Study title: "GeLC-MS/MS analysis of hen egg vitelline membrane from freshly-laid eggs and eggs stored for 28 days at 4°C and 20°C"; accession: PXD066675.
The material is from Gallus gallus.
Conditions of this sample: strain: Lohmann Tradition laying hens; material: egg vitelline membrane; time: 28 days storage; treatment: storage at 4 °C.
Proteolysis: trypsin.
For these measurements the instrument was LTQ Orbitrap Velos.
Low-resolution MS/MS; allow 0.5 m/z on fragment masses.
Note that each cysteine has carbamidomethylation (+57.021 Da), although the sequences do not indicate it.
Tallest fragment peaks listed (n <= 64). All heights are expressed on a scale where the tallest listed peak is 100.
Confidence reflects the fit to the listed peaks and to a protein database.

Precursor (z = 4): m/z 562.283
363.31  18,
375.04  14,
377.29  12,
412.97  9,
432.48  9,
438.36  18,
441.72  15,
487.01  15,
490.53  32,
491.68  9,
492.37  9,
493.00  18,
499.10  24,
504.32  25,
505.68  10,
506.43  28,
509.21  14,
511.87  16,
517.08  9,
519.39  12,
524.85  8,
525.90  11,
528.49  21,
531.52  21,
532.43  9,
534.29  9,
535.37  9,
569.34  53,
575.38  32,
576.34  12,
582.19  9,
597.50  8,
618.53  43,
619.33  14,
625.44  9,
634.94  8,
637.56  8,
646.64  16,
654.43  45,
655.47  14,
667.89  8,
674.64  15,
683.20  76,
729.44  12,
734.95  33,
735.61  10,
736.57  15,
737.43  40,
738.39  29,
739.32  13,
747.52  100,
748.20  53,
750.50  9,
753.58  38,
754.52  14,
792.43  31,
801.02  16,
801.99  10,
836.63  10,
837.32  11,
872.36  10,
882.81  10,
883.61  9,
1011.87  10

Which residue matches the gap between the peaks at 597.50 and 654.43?
The distance between the peaks is 56.93, which fits the residue mass of glycine (G), 57.02.

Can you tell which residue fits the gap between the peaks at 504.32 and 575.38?
Between the peaks lies a gap of 71.06, matching alanine (A), for which the residue mass is 71.04.

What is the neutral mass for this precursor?
Subtract 1.00728 from the m/z and multiply the result by 4: 2245.103 Da.

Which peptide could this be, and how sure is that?
KFYTGGVEEVNFKTAAEEAR (very strong, 99%)

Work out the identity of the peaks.
504.32 [y4+], 575.38 [y5+], 747.52 [y7+], 438.36 [y8++], 618.53 [y11++], 683.20 [y12++], 597.50 [b5+], 654.43 [b6+], 753.58 [b7+], 377.29 [b7++], 506.43 [b9++], 750.50 [b13++], 801.02 [b14++], 836.63 [b15++], 729.44 [y7-H2O+], 637.56 [b6-NH3+], 576.34 [y5+ iso1], 655.47 [b6+ iso1], 754.52 [b7+ iso1]